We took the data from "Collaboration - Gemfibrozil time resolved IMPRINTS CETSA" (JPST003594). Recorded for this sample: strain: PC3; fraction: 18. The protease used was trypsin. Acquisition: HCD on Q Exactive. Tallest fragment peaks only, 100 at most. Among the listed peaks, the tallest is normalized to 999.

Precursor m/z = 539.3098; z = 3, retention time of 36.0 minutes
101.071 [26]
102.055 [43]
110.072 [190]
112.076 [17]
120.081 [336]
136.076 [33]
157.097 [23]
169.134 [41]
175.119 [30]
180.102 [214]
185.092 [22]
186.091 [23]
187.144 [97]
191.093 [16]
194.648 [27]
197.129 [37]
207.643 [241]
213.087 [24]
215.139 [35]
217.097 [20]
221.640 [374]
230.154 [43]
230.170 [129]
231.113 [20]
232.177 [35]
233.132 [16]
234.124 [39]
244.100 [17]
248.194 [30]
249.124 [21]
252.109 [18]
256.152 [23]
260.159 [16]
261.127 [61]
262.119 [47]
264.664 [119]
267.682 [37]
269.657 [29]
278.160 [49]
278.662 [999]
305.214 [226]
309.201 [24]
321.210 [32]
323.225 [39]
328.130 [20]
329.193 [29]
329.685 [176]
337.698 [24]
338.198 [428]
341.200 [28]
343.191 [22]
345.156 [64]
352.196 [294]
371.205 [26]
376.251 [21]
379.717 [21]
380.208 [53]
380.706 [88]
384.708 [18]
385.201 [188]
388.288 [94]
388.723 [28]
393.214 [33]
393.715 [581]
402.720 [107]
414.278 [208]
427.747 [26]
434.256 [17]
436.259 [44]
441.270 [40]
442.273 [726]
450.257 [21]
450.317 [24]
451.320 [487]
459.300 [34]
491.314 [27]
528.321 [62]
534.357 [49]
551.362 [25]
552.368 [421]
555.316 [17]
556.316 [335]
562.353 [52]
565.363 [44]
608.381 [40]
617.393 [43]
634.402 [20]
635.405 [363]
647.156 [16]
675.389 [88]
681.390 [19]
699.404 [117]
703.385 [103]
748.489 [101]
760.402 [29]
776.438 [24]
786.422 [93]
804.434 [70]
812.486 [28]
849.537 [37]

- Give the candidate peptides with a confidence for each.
  (tmtpro)-HNFTIM(ox)TK(tmtpro)
Estimated confidence: almost certain

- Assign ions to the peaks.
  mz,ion
451.320,y1+ +K(tmtpro)
552.368,y2+ +T
699.404,y3+ +M(ox)
812.486,y4+ +I
442.273,b1+ +(tmtpro)-H
221.640,b1++
556.316,b2+ +N
278.662,b2++
703.385,b3+ +F
352.196,b3++
804.434,b4+ +T
402.720,b4++
534.357,y2-H2O+
267.682,y2-H2O++
635.405,y3-CH4SO+
681.390,y3-H2O+
341.200,y3-H2O++
748.489,y4-CH4SO+
849.537,y5-CH4SO+
269.657,b2-H2O++
343.191,b3-H2O++
786.422,b4-H2O+
393.715,b4-H2O++
450.257,b5-H2O++
414.278,a1+
528.321,a2+
675.389,a3+
776.438,a4+
187.144,TI-CO internal
197.129,TI-H2O internal
215.139,TI internal
231.113,FT-H2O internal
233.132,IM(ox)-CO internal
234.124,NF-CO internal
249.124,FT internal
261.127,IM(ox) internal
262.119,NF internal
110.072,imm. H
120.081,imm. F
305.214,whole tag